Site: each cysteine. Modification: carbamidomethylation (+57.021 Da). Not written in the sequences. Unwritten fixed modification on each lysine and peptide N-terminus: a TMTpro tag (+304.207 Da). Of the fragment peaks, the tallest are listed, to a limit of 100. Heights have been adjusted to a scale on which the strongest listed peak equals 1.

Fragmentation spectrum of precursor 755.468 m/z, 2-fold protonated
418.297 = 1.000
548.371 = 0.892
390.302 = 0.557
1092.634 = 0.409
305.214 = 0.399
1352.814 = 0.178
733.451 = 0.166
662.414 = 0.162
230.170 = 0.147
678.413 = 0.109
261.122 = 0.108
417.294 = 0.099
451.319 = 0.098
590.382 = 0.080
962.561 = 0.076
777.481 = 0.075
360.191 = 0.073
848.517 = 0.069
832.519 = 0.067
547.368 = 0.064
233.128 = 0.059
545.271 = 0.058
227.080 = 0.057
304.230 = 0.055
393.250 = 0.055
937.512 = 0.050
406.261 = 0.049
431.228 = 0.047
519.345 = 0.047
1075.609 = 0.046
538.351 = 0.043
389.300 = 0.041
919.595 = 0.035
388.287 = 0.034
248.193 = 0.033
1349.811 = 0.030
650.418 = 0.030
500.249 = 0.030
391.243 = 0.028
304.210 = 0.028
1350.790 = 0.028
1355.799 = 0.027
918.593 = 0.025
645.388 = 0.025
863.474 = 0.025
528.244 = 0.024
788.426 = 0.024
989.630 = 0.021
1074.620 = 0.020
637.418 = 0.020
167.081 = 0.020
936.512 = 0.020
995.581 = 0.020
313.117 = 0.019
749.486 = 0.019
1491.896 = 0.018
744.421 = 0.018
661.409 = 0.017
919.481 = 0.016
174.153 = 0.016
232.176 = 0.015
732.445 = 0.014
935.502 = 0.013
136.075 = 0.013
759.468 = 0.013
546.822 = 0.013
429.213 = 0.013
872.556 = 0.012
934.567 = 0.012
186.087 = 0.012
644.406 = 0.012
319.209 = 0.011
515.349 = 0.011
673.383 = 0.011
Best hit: IPYVANPK
Estimated confidence: near certain
Monoisotopic mass: 1508.9212 Da; Bonds covered: 7 of 7; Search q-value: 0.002; Precursor neutral mass: 1508.921 Da
Marked peaks:
mz,ion
136.075,Y immonium
186.087,int(AN)
233.128,int(PY-CO)
261.122,int(PY)
305.214,intact tag
360.191,int(PYV)
390.302,a1
418.297,b1
431.228,int(PYVA)
451.319,y1
515.349,b2
545.271,int(PYVAN)
546.822,y7++
548.371,y2
644.406,y3-H2O
645.388,y3-NH3
650.418,a3
662.414,y3
678.413,b3
733.451,y4
749.486,a4
759.468,b4-H2O
777.481,b4
832.519,y5
848.517,b5
934.567,a6
962.561,b6
995.581,y6
1075.609,y7-NH3
1092.634,y7

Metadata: Peptides were generated by digestion with trypsin. Acquisition instrument: Orbitrap Exploris 480. Fragment m/z values are singly charged equivalents where a charge could be assigned, and as recorded otherwise.